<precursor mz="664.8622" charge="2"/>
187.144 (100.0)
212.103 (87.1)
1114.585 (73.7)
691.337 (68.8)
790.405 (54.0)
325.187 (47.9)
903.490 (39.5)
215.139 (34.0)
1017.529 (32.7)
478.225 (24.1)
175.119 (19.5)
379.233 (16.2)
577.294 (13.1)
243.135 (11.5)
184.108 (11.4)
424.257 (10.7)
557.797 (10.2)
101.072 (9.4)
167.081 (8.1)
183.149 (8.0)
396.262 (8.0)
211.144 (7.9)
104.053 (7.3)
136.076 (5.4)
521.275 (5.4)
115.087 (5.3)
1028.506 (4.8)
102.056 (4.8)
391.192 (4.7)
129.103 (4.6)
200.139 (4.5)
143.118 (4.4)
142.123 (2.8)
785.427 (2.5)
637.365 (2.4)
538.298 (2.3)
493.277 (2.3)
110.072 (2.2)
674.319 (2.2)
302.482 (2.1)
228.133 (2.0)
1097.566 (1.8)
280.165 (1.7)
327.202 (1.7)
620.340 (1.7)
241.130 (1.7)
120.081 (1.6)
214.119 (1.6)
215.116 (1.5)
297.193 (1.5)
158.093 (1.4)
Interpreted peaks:
187.144: a2
212.103: int(PN)
1114.585: y10
691.337: y6
790.405: y7
325.187: int(IPN)
903.490: y8
215.139: b2
1017.529: y9
478.225: y4
175.119: y1
577.294: y5
184.108: int(PN-CO)
424.257: int(PNLV)
557.797: y10(2+)
183.149: int(IP-CO)
211.144: int(IP)
102.056: imm(E)
391.192: y3
200.139: int(NL-CO)
637.365: int(PNLVNV)
538.298: int(PNLVN)
228.133: int(NL)
1097.566: y10-NH3
327.202: int(NLV)
214.119: int(VN)
158.093: y1-NH3
Top hit: TIPNLVNVSSER (99%)
Modified residues: none | Theoretical neutral mass: 1327.7096 Da | Mass error: +0.2 ppm | Intensity explained: 85% | Bond coverage: 9 of 11 | Measured neutral mass: 1327.710 Da | Stretches of unproven order: T1-I2, S10-E11

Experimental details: The origin of the sample is Microbacterium sp. Recorded for this sample: strain: HG3. Digestion: trypsin. Acquisition was done on Q Exactive HF.